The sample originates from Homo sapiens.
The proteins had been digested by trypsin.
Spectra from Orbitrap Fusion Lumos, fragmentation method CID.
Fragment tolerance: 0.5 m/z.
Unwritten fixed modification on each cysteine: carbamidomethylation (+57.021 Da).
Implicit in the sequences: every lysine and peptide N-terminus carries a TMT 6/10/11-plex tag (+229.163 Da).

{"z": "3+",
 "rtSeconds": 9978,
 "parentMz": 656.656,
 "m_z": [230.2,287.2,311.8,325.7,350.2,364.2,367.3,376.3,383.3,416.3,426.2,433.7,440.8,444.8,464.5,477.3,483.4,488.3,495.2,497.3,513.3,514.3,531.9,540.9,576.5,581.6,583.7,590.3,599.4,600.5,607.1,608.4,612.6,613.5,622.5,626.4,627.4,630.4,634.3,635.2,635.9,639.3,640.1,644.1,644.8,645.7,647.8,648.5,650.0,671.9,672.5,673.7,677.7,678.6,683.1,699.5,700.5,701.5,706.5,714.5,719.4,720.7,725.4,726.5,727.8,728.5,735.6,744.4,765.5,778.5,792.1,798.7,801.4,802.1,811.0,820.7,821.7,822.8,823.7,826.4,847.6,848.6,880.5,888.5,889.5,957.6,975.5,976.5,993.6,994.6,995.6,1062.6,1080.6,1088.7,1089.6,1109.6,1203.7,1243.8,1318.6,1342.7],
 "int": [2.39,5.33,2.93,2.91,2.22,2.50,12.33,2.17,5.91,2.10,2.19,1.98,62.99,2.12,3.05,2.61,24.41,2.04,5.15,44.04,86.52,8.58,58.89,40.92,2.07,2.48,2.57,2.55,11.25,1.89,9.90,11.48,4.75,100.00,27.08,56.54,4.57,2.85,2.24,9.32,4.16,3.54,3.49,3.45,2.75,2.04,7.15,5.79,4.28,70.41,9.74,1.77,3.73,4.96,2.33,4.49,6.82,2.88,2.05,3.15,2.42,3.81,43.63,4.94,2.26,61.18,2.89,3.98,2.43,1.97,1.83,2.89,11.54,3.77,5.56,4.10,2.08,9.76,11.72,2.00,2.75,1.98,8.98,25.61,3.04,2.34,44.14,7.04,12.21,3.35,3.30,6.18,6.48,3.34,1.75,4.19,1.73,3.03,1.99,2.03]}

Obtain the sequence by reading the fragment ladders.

Precursor at m/z 656.656 and 3+, hence neutral mass 1966.946 Da.

y series, C-terminal residue first, counted from water plus a proton (19.018):
y2 287.2: +268.2 = a mass that would fit H + M
y3 416.3: +129.1 = E
y4 513.3: +97.0 = P
y5 626.4: +113.1 = L/I
y6 725.4: +99.0 = V
y7 888.5: +163.1 = Y
y8 975.5: +87.0 = S
y9 1088.7: +113.2 = L/I
y10 1203.7: +115.0 = D
y11 1318.6: +114.9 = D
Last y -> MH+ (whole peptide): 649.4 = a gap, not read here

The b series is read from the N-terminus and starts from a proton (1.007):
b1 367.3: +366.3 = H with the terminal +229.16
b(n) 765.5: +398.2 = a gap, not read here
b(n) 880.5: +115.0 = D
b(n) 993.6: +113.1 = L/I
b(n) 1080.6: +87.0 = S
b(n) 1243.8: +163.2 = Y
b(n) 1342.7: +98.9 = V

The complement of y 1318.6 lies 283.1 from b 367.3: a mass that would fit P + W

So far the sequence reads H[283.1 Da]DDLSYVLPE[268.2 Da], with masses in place of the unread parts. Any L could be I.

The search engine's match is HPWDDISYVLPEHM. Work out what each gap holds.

283.1 Da is PW, whose residues add up to 283.132.
268.2 Da is HM, whose residues add up to 268.099.
Total: 1966.945 Da calculated, 1966.946 Da from the precursor.

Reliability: very high
Peak assignments: 287.2 [y2+], 416.3 [y3+], 513.3 [y4+], 626.4 [y5+], 725.4 [y6+], 888.5 [y7+], 444.8 [y7++], 975.5 [y8+], 1088.7 [y9+], 1203.7 [y10+], 1318.6 [y11+], 801.4 [y13++], 367.3 [b1+], 765.5 [b4+], 880.5 [b5+], 440.8 [b5++], 993.6 [b6+], 497.3 [b6++], 1080.6 [b7+], 540.9 [b7++], 1243.8 [b8+], 1342.7 [b9+], 671.9 [b9++], 728.5 [b10++], 607.1 [b13+++], 495.2 [y4-H2O+], 608.4 [y5-H2O+], 1062.6 [b7-H2O+], 531.9 [b7-H2O++], 613.5 [b8-H2O++], 622.5 [a3+ or b8++], 514.3 [y4+ isotope], 627.4 [y5+ isotope], 726.5 [y6+ isotope], 889.5 [y7+ isotope], 976.5 [y8+ isotope], 994.6 [b6+ isotope], 1089.6 [y9+ isotope]